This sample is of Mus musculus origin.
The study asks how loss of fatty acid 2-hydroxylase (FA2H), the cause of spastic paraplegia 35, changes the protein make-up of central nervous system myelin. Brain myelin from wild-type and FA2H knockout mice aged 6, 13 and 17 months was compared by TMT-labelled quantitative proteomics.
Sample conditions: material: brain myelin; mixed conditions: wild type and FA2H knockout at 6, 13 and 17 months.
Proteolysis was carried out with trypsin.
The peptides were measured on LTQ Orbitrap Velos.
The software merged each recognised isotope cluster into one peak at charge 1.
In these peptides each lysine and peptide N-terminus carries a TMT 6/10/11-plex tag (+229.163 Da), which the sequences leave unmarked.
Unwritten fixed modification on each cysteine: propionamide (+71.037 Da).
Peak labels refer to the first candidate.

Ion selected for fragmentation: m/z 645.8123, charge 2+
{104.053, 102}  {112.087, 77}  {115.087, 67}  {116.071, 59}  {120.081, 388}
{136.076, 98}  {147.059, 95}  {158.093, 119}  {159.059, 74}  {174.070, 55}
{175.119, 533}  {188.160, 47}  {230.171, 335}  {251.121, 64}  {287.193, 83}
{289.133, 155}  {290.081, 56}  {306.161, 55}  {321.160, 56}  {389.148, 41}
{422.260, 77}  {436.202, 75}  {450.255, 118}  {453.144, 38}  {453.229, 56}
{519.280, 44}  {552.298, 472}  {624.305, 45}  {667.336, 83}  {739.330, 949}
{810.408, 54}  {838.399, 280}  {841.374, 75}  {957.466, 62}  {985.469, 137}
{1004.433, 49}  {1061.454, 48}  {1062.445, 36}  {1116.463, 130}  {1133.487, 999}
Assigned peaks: y1 at 175.119, y2 at 306.161, y3 at 453.229, y4 at 552.298, y6 at 841.374, y7 at 1004.433, b1 at 287.193, b2 at 450.255, b3 at 624.305, b4 at 739.330, b5 at 838.399, b6 at 985.469, y1-NH3 at 158.093, y2-NH3 at 289.133, y3-NH3 at 436.202, a2 at 422.260, a5 at 810.408, CD internal at 290.081, CDV internal at 389.148, YCD internal at 453.144, immonium M at 104.053, immonium R-NH3 at 112.087, immonium F at 120.081, immonium Y at 136.076, whole tag at 230.171
Proposed peptide: GYCDVFMR
Confidence in the match: 0.99
Formula: C54[13C]4H88N13[15N]O15S2
Calculated mass: 1289.6100 Da
Error: +0.1 ppm
Explained intensity: 70%
Bonds covered: 7 of 7
Source protein: Disintegrin and metalloproteinase domain-containing protein 10 (Adam10, O35598)
Location: 638-645
Species: Mus musculus
Stretches of unproven order: none